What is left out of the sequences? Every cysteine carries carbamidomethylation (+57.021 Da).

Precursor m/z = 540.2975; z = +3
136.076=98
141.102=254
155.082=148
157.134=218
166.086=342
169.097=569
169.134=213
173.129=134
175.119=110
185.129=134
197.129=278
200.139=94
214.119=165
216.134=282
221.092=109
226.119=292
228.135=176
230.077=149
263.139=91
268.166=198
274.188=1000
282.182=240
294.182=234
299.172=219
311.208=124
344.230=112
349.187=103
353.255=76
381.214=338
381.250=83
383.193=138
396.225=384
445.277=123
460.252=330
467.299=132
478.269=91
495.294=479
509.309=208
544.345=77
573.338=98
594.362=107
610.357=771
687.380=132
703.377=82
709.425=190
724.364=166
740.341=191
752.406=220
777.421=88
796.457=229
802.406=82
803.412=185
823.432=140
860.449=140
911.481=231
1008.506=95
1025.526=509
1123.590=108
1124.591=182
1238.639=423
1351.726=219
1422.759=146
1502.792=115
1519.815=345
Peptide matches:
1. VPAINVNDSVTKSKF	99%
Molecular formula: C72H119N19O23
Error: -1.2 ppm
Intensity explained: 70%
Backbone bonds with an ion: 14 of 14
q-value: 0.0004
From protein: Adenosylhomocysteinase (ahcy-1, P27604)
Protein positions: 177-191
Taxon: Caenorhabditis elegans
Observed mass: 1617.871 Da
Peaks accounted for:
136.076=98 unassigned
141.102=254 internal-PA-CO
155.082=148 unassigned
157.134=218 internal-AI-CO
166.086=342 y1
169.097=569 internal-PA
169.134=213 a2
173.129=134 unassigned
175.119=110 unassigned
185.129=134 internal-AI
197.129=278 b2
200.139=94 internal-IN-CO
214.119=165 internal-NV
216.134=282 internal-KS
221.092=109 unassigned
226.119=292 unassigned
228.135=176 internal-IN
230.077=149 internal-ND
263.139=91 unassigned
268.166=198 b3
274.188=1000 unassigned
282.182=240 internal-PAI
294.182=234 y2
299.172=219 internal-AIN
311.208=124 unassigned
344.230=112 internal-KSK
349.187=103 unassigned
353.255=76 a4
381.214=338 y3
381.250=83 b4
383.193=138 unassigned
396.225=384 internal-PAIN
445.277=123 internal-TKSK
460.252=330 unassigned
467.299=132 a5
478.269=91 b5-NH3
495.294=479 b5
509.309=208 y4
544.345=77 unassigned
573.338=98 unassigned
594.362=107 b6
610.357=771 y5
687.380=132 unassigned
703.377=82 y13-NH3++
709.425=190 y6
724.364=166 unassigned
740.341=191 unassigned
752.406=220 unassigned
777.421=88 unassigned
796.457=229 y7
802.406=82 unassigned
803.412=185 unassigned
823.432=140 b8
860.449=140 unassigned
911.481=231 y8
1008.506=95 y9-NH3
1025.526=509 y9
1123.590=108 unassigned
1124.591=182 y10
1238.639=423 y11
1351.726=219 y12
1422.759=146 y13
1502.792=115 y14-NH3
1519.815=345 y14

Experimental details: In terms of species, the sample is from Caenorhabditis elegans. Recorded for this sample: strain: syp-4::ha(ie29); gfp::cosa-1(meIs8); genotype: HA-tagged SYP-4, GFP-tagged COSA-1; material: meiotic nuclei from germline; time: young adult (48 hours after L1); medium: peptone-enriched nematode growth medium with E. coli OP50; treatment: bait: anti-HA antibody (SYP-4::HA); extract: anti-HA immunoprecipitation, in-gel digestion. The digest was prepared with chymotrypsin.